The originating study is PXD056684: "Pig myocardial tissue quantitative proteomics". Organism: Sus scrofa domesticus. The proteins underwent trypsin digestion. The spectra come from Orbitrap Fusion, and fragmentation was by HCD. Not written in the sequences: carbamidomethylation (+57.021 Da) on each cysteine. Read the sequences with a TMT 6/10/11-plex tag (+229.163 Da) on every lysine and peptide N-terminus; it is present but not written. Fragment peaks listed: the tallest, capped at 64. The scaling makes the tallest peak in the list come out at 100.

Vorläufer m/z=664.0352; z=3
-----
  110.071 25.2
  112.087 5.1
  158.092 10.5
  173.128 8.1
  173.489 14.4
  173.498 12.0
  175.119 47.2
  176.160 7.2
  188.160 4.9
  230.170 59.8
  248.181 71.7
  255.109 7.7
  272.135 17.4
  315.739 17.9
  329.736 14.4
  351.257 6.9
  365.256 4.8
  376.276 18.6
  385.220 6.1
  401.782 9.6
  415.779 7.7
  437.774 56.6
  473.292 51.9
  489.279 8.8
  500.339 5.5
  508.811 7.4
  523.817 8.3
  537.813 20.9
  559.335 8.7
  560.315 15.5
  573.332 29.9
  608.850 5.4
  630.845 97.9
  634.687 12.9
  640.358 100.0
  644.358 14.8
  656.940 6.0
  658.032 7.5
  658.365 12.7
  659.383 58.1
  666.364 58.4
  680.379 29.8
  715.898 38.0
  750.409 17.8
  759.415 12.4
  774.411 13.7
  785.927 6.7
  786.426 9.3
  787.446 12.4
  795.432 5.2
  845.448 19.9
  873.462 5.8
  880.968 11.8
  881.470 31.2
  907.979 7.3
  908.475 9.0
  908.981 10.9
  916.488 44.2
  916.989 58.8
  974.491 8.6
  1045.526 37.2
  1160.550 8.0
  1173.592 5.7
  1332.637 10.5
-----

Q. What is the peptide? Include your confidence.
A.
1. DLWDNTKWANLR	95%

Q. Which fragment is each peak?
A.
112.087 → R-NH3 immonium
158.092 → y1-NH3+
175.119 → y1+
230.170 → whole tag
385.220 → y3-NH3+
473.292 → y4+
508.811 → y6++
559.335 → y7++
644.358 → b3+
658.032 → precursor-H2O+++
658.365 → precursor-NH3+++
666.364 → b7++
750.409 → b8-H2O++
759.415 → b8++
785.927 → b9-H2O++
786.426 → b9-NH3++
908.475 → b11++
908.981 → b11++ isotope
974.491 → b6+

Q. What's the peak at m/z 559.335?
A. m/z 559.335 is y7++: the last 7 residues (TKWANLR), charge 2+.

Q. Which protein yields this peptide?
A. L1 transposable element RRM domain-containing protein (A0A8D0UVT9), residues 77 to 88.

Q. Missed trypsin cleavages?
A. It contains 1, located after K7.

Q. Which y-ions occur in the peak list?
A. y1, y4, y6 and y7.